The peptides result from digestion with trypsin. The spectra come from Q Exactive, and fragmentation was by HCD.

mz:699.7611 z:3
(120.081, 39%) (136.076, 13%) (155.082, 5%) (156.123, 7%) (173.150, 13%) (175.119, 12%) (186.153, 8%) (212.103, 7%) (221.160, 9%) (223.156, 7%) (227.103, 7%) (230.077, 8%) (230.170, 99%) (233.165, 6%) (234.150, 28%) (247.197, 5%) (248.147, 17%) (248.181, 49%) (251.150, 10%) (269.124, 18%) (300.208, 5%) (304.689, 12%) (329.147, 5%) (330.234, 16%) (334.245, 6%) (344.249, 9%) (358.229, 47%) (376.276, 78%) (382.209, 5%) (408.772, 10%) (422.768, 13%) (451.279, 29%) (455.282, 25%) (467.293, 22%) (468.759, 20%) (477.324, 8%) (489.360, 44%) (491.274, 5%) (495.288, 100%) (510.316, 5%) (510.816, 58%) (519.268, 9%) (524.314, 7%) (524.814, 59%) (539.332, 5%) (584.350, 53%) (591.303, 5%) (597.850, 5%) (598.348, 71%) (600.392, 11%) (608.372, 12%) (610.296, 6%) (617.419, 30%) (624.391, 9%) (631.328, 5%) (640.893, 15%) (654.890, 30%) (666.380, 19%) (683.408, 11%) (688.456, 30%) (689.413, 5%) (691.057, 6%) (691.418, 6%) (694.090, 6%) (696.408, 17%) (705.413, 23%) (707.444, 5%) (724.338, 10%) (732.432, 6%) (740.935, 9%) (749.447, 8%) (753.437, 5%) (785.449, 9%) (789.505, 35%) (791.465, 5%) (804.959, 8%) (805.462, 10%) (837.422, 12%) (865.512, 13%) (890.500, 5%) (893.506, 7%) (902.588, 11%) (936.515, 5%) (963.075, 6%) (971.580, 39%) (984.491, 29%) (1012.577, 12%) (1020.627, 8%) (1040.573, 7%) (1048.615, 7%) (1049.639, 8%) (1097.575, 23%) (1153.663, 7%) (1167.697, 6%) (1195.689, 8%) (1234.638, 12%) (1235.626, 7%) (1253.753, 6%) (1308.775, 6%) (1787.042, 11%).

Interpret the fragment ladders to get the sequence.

The precursor is at m/z 699.7611, its charge is 3+, and its neutral mass is 2096.261 Da.

From a start of water plus a proton (19.018), the y ions read from the C-terminal end:
y1 376.276: +357.258 = K(+229.16)
y2 489.360: +113.084 = L/I
y3 617.419: +128.059 = Q
y4 688.456: +71.037 = A
y5 789.505: +101.049 = T
y6 902.588: +113.083 = L/I
y? 1253.753: +351.165 = a gap, left open
Step from the last y ion to MH+: 843.52 = a gap, left open

b series, N-terminal end first, starting from the mass of a proton (1.007):
b1 358.229: +357.222 = Q with the terminal +229.16
b? 1048.615: +690.386 = a gap, left open
b? 1195.689: +147.074 = F
b? 1308.775: +113.086 = L/I

The complement of y 1253.753 lies 486.29 from b 358.229: a gap that could be E + K(+229.16)
The complement of y 1253.753 lies 204.09 from b 1048.615: a gap that could be F + G

Putting the steps together: [+229.1629]-Q[gap 486.29][gap 204.09]FLTAQLK[+229.1629]. This is not a full sequence. L = Leu or Ile.

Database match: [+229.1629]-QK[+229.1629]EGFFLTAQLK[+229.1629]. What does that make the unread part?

K[+229.1629]E accounts for the 486.29 gap (calc. 486.300).
GF accounts for the 204.09 gap (calc. 204.090).
Calculated mass 2096.260 Da; observed 2096.261 Da.

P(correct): 99%
Fragment ions:
| m/z | ion |
|---|---|
| 230.170 | intact tag |
| 376.276 | y1 |
| 598.348 | b6++ |
| 524.814 | b5++ |
| 358.229 | b1 |
| 489.360 | y2 |
| 120.081 | Imm-F |
| 789.505 | y5 |
| 654.890 | b7++ |
| 688.456 | y4 |
| 617.419 | y3 |
| 451.279 | b4++ |
| 705.413 | b8++ |
| 696.408 | b8-H2O++ |
| 330.234 | a1 |
| 422.768 | b3++ |
| 600.392 | y3-NH3 |
| 902.588 | y6 |
| 805.462 | b10++ M+1 |
| 740.935 | b9++ |
| 1195.689 | b6 |
| 1020.627 | a5 |
| 804.959 | b10++ |
| 1048.615 | b5 |
| 1167.697 | a6 |
| 1253.753 | y9 |
| 1308.775 | b7 |
| 694.090 | precursor-NH3+++ |